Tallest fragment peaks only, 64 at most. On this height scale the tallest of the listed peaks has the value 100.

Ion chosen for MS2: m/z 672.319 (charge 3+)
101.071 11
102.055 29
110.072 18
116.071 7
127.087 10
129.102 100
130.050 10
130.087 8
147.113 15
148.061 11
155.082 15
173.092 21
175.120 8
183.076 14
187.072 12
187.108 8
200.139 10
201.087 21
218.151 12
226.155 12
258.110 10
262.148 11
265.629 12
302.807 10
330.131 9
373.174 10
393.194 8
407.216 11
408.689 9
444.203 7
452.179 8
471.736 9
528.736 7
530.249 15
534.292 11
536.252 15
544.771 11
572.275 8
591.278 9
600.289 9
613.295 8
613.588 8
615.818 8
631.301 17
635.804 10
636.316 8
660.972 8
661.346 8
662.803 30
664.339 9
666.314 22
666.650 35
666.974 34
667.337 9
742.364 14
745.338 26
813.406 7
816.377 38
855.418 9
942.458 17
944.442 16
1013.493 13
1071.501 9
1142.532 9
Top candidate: KRQAEEAEEQANTHMSR
Probability correct: 99%
Also possible: n/a
Molecular formula: C79H131N29O31S | Explained intensity: 44% | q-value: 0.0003 | Order not shown by the fragments: K1-A7
Peaks accounted for:
* 101.071 = imm(Q)
* 102.055 = imm(E)
* 110.072 = imm(H)
* 175.120 = y1
* 262.148 = y2
* 265.629 = y4++
* 330.131 = internal AEE
* 373.174 = y6++
* 393.194 = y3
* 407.216 = b7++
* 408.689 = y7++
* 471.736 = b8++
* 528.736 = y9-NH3++
* 530.249 = y4
* 536.252 = b9++
* 591.278 = b10-H2O++
* 600.289 = b10++
* 613.295 = y5-H2O
* 631.301 = y5
* 635.804 = b11++
* 666.314 = prec-H2O+++
* 666.650 = prec-NH3+++
* 745.338 = y6
* 813.406 = b7
* 816.377 = y7
* 942.458 = b8
* 944.442 = y8
* 1071.501 = b9

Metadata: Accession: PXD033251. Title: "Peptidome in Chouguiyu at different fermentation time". Source species: Siniperca chuatsi. Conditions of this sample: material: fermented fish (Chouguiyu); treatment: spontaneous fermentation; time: 8 days fermentation; extract: peptide extract (0.01 M HCl, ethanol deproteinised). Proteolytic digestion was not part of the sample preparation. Spectra from Q Exactive HF, fragmentation method HCD.